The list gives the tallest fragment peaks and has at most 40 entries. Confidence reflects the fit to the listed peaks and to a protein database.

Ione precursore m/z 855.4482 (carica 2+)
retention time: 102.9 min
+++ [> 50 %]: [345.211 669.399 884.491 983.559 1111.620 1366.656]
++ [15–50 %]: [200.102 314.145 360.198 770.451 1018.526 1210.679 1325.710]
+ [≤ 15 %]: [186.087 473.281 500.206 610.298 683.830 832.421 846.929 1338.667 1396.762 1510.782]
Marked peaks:
  360.198 y3 +GQR
  473.281 y4 +L
  669.399 y6 +PV
  770.451 y7 +T
  884.491 y8 +N
  983.559 y9 +V
  1111.620 y10 +Q
  1210.679 y11 +V
  1325.710 y12 +D
  1396.762 y13 +A
  1510.782 y14 +N
  200.102 b2 +AQ
  314.145 b3 +N
  500.206 b5 +AD
  846.929 prec-NH3 2+
  186.087 int. NA
Suggested sequence: AQNADVQVNTPVLGQR
Conf.: near certain
Mods: none
Formula: C71H120N24O25
Calculated mass: 1708.8856 Da
Precursor mass error: -2.2 ppm
Bond coverage: 11 of 15
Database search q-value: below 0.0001
Source protein: Chorismate synthase (aroC, Q88LU7)
Residues: 348-363
Residues whose order the peaks leave open: A1-Q2, P11-V12, G14-R16

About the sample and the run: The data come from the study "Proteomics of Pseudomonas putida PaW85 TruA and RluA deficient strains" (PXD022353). The sample was obtained from Pseudomonas putida KT2440. Experimental condition: strain: PaW85 (KT2440 isogenic); material: whole cells; genotype: wild type; medium: M9 glucose + casamino acids; time: mid-log phase. Proteolysis was carried out with trypsin. Mass spectrometer used: LTQ Orbitrap XL.